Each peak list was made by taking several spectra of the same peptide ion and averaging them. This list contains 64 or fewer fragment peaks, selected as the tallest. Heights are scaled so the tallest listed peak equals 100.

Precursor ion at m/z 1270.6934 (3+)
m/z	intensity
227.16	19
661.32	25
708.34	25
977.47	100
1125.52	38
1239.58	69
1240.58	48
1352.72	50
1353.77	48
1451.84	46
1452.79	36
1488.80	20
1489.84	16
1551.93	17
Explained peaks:
977.47  y9
1239.58  y11
1352.72  y12
1240.58  y11 iso1
1353.77  y12 iso1
1451.84  y13
1452.79  y13 iso1
708.34  y6
1488.80  b14
227.16  b2-H2O
1551.93  b29 2+
1489.84  b14 iso1
Candidate: FPDPSIKPGPLPELPVLALDYVVLDFPTAYIDGLK
Confidence: low

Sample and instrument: The sample was prepared from Zea mays. Spectra were acquired by HCD fragmentation. The fragment scans are low resolution (about ±0.5 m/z).